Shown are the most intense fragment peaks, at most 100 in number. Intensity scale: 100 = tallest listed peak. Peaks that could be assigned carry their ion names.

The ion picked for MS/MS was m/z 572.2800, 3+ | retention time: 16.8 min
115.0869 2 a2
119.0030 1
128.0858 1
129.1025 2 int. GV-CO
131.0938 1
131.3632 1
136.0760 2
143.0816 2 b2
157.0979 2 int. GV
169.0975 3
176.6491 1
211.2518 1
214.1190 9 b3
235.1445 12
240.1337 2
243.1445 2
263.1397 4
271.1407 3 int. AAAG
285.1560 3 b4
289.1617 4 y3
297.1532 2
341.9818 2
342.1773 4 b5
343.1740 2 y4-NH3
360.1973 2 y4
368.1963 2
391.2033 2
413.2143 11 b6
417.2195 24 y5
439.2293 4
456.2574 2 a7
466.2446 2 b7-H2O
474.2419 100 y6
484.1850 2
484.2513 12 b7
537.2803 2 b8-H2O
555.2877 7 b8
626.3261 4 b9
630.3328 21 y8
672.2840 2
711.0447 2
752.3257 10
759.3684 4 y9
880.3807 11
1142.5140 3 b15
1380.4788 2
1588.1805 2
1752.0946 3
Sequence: AAAAGAAAASGGEEGVGGAGGR
Conf.: 90%
Other candidates: none
Mods: none
Chemical formula: C67H111N25O28
Calculated monoisotopic mass: 1713.8030 Da
Precursor mass error: +8.8 ppm
Observed mass: 1713.818 Da

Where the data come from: This one is from Homo sapiens. The technique used to fragment the peptides was HCD.